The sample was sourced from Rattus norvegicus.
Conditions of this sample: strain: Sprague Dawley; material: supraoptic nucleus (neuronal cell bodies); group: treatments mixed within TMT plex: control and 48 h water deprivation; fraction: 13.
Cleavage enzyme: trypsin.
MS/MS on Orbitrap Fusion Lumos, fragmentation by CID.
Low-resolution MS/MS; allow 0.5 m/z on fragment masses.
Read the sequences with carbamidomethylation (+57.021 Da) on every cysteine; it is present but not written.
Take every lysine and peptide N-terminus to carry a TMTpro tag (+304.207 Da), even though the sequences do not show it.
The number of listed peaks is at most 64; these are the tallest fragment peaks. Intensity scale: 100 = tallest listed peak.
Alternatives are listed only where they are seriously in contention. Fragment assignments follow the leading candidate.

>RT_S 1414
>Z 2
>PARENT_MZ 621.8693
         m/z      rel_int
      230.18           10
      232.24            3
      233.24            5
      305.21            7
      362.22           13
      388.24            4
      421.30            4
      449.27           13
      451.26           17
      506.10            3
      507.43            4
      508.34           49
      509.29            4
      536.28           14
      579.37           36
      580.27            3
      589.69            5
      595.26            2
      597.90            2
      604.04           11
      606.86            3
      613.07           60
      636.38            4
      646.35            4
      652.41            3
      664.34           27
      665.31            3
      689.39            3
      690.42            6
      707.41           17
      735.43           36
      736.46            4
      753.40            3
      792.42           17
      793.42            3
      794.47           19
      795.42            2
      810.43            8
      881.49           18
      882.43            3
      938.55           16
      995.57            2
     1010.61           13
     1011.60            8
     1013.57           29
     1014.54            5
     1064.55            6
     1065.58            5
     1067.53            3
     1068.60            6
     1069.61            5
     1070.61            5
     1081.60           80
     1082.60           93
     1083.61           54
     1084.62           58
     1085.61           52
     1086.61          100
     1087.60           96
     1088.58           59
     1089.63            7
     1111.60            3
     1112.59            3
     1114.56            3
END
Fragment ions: 451.26 y1, 579.37 y3, 707.41 y4, 794.47 y5, 881.49 y6, 362.22 b1, 449.27 b2, 536.28 b3, 664.34 b4, 735.43 b5, 792.42 b6, 689.39 y4-H2O, 690.42 y4-NH3, 646.35 b4-H2O, 421.30 a2, 636.38 a4, 508.34 y2 or a3, 613.07 precursor-H2O(2+), 580.27 y3+i, 665.31 b4+i, 736.46 b5+i, 793.42 b6+i, 795.42 y5+i, 882.43 y6+i
Peptide: GSSQAGK
How sure: 0.99
Other contenders: n/a
Mods: only the fixed ones
Chemical formula: C40[13C]14H93N11[15N]4O17
Precursor mass error: +1.2 ppm
Backbone bonds with an ion: 6 of 6
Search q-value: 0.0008
Protein: Choline transporter-like protein (Slc44a2, A0A8L2QQY0)
Protein's organism: Rattus norvegicus
Precursor neutral mass: 1241.724 Da
Stretches of unproven order: none